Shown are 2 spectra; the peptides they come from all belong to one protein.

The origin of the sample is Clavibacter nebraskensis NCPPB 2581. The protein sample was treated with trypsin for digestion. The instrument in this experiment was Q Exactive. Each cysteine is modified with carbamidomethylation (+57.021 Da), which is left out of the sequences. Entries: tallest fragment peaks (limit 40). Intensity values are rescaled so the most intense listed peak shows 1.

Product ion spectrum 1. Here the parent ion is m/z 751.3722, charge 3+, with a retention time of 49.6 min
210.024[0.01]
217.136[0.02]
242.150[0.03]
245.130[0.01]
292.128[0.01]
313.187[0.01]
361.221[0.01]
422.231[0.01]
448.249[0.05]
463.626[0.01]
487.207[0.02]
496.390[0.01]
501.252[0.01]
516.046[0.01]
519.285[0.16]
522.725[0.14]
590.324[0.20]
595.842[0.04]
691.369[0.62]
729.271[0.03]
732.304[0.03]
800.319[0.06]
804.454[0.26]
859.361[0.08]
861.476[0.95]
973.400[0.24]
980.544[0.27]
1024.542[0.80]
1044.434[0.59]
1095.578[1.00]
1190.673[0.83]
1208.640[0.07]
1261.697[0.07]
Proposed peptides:
#1 MIAGQGDDANAIAYGITAASVSR [99%]
Fragment ions: 217.136 is a2 | 242.150 is int IAG | 245.130 is b2 | 292.128 is int AYG | 361.221 is y3 | 422.231 is y9-18^2+ | 448.249 is y4 | 501.252 is b5 | 519.285 is y5 | 590.324 is y6 | 691.369 is y7 | 804.454 is y8 | 859.361 is b9 | 861.476 is y9 | 973.400 is b10 | 1024.542 is y10 | 1044.434 is b11 | 1095.578 is y11 | 1208.640 is y12 | 1261.697 is y13-18

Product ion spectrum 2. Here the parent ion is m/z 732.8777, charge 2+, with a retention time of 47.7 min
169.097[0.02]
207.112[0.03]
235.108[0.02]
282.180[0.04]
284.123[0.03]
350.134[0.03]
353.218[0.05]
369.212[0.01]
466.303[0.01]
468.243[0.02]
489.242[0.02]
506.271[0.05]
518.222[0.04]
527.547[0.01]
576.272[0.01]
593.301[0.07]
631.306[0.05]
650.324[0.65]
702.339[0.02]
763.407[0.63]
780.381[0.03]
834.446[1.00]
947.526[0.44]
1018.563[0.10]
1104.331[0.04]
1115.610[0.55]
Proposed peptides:
#1 SFDPALAIGSPYAR [99%]
Fragment ions: 169.097 is int PA | 207.112 is a2 | 235.108 is b2 | 282.180 is int PAL | 284.123 is int DPA | 350.134 is b3 | 353.218 is int PALA | 466.303 is int PALAI | 489.242 is y4-17 | 506.271 is y4 | 518.222 is b5 | 576.272 is y5-17 | 593.301 is y5 | 631.306 is b6 | 650.324 is y6 | 702.339 is b7 | 763.407 is y7 | 834.446 is y8 | 947.526 is y9 | 1018.563 is y10 | 1115.610 is y11

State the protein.
Peptide ABC transporter, substrate-binding lipoprotein (bldKB, A0AAI8ZGW7).

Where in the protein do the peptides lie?
SFDPALAIGSPYAR (131-144), MIAGQGDDANAIAYGITAASVSR (267-289).

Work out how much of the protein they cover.
They cover 37 of 559 residues (7%).